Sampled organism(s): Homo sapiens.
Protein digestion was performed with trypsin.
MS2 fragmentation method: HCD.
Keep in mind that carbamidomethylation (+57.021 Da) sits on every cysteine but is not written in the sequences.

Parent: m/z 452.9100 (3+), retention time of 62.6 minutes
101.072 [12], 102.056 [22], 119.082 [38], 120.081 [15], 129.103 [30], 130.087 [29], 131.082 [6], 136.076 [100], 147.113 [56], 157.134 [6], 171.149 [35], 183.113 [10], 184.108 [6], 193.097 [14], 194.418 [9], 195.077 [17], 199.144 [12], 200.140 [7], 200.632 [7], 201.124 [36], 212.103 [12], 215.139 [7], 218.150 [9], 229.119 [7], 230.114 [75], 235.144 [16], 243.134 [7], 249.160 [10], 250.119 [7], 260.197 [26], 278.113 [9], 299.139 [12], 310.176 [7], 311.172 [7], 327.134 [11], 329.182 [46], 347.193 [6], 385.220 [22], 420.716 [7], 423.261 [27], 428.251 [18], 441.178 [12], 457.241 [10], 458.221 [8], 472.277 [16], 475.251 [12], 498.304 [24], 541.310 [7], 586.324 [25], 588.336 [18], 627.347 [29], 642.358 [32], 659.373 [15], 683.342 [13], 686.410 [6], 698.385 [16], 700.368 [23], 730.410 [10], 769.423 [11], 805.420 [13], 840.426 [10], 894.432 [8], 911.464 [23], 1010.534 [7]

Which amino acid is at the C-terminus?
Lysine, K.

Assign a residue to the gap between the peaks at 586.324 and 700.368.
A difference of 114.044 is observed; it matches asparagine (N), residue mass 114.043.

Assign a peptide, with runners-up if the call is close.
* TQVVAGTNYYIK	confident

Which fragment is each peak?
- Q immonium, 101.072
- y1-H2O, 129.103
- y1-NH3, 130.087
- Y immonium, 136.076
- y1, 147.113
- VV-CO internal, 171.149
- VV internal, 199.144
- b2-H2O, 212.103
- b2, 230.114
- NY-CO internal, 250.119
- y2, 260.197
- NY internal, 278.113
- YY-CO internal, 299.139
- b3-H2O, 311.172
- YY internal, 327.134
- b3, 329.182
- y7-H2O^2+, 420.716
- y3, 423.261
- b4, 428.251
- NYY internal, 441.178
- y4, 586.324
- y5-NH3, 683.342
- y5, 700.368
- y7-H2O, 840.426
- y8-H2O, 911.464
- y9-H2O, 1010.534

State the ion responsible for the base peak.
For m/z 136.076, the assignment is Y immonium: the immonium ion of tyrosine.